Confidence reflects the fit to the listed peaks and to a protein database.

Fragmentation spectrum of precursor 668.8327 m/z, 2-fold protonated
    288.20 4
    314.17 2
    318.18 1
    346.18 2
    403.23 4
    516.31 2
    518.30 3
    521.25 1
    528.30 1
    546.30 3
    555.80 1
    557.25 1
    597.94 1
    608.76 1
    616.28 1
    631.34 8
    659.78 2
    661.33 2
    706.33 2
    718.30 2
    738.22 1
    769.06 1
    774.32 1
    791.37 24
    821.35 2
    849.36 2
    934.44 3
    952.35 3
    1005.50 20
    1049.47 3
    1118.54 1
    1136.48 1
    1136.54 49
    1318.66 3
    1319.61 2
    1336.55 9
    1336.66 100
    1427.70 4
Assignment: SIMK[hydroxyisobutyryl]C[Carbamidomethyl]DIDIR, very likely, 90%
Mods: hydroxyisobutyrylation on K4 and carbamidomethylation on C5
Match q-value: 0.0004
Ions assigned: 288.20 -> y2 +IR | 403.23 -> y3 +D | 516.31 -> y4 +I | 631.34 -> y5 +D | 791.37 -> y6 +C[Carbamidomethyl] | 1005.50 -> y7 +K[hydroxyisobutyryl] | 1136.54 -> y8 +M | 546.30 -> b4 | 706.33 -> b5 +C[Carbamidomethyl] | 821.35 -> b6 +D | 934.44 -> b7 +I | 1049.47 -> b8 +D | 1118.54 -> y8-H2O | 518.30 -> a4 | 1336.66 -> precursor | 318.18 -> int. MK[hydroxyisobutyryl]-CO | 346.18 -> int. MK[hydroxyisobutyryl]

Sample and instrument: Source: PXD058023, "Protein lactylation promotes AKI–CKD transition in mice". The sample was prepared from Mus musculus. Experimental condition: material: kidney. The proteins underwent trypsin digestion. Note that the instrument was timsTOF Pro. The software merged each recognised isotope cluster into one peak at charge 1.